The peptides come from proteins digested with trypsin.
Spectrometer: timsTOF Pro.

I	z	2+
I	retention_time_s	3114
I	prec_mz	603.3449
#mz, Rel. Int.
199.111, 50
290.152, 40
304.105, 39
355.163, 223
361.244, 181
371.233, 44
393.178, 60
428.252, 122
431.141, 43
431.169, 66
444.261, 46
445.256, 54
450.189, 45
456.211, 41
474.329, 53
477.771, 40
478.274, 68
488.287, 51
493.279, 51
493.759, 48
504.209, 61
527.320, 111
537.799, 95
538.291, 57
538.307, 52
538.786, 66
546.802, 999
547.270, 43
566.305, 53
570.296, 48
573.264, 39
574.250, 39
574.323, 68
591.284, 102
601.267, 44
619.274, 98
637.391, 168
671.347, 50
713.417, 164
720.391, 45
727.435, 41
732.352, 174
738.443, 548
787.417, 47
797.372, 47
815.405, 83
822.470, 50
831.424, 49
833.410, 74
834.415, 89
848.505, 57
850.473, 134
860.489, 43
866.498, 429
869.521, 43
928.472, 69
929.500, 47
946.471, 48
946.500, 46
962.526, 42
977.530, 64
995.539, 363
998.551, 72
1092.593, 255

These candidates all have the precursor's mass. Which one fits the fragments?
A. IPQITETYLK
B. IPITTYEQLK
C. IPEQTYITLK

Candidate C, IPEQTYITLK.

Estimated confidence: 99%
Peaks accounted for: 361.244 y3; 474.329 y4; 637.391 y5; 738.443 y6; 866.498 y7; 995.539 y8; 1092.593 y9; 546.802 y9++; 732.352 b6; 977.530 y8-H2O; 537.799 y9-H2O++; 538.291 y9-NH3++; 928.472 b8-H2O; 355.163 internal PEQ; 393.178 internal QTY; 456.211 internal PEQT; 619.274 internal PEQTY